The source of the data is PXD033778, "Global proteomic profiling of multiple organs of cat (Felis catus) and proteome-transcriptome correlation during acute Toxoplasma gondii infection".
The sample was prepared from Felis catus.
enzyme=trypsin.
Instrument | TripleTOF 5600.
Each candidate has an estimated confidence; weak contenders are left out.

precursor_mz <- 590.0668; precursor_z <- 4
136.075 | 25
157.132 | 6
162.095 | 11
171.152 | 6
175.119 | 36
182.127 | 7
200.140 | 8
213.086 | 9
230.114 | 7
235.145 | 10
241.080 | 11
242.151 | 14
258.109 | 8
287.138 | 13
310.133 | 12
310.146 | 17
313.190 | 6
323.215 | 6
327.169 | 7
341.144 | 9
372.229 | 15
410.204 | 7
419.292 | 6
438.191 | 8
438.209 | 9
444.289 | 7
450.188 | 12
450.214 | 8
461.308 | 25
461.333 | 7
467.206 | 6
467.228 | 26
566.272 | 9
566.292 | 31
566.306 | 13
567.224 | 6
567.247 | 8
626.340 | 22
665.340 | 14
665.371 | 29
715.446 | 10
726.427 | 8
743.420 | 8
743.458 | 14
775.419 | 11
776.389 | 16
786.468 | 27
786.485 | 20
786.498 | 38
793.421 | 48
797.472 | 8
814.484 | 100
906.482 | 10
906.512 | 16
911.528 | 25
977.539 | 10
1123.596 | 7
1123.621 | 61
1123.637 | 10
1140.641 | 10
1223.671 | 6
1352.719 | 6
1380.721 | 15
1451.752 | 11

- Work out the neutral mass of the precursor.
  Take the m/z, subtract 1.00728, multiply what remains by 4, and you get 2356.238 Da.

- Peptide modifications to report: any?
  Yes, namely an iTRAQ 8-plex tag on the N-terminus.

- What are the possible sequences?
  (+304.21)-RPGQAPPDQEALQVVYER (99%)

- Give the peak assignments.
  136.08 -> Y immonium | 175.12 -> y(1) | 213.09 -> PD internal | 230.11 -> QE-CO internal | 242.15 -> LQ internal | 258.11 -> QE internal | 287.14 -> y(2)-NH3 | 313.19 -> ALQ internal | 341.14 -> PDQ internal | 372.23 -> b(4)++ | 461.31 -> b(1) | 467.23 -> y(3) | 566.29 -> y(4) | 626.34 -> b(9)++ | 665.37 -> y(5) | 726.43 -> b(4)-NH3 | 743.46 -> b(4) | 775.42 -> y(6)-H2O | 776.39 -> y(6)-NH3 | 786.49 -> a(5) | 793.42 -> y(6) | 797.47 -> b(5)-NH3 | 814.48 -> b(5) | 906.51 -> y(7) | 911.53 -> b(6) | 977.54 -> y(8) | 1123.62 -> b(8) | 1352.72 -> a(10) | 1380.72 -> b(10) | 1451.75 -> b(11)

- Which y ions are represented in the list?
  y1, y3, y4, y5, y6, y7 and y8.

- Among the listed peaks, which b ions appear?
  b1, b4, b5, b6, b8, b9, b10 and b11.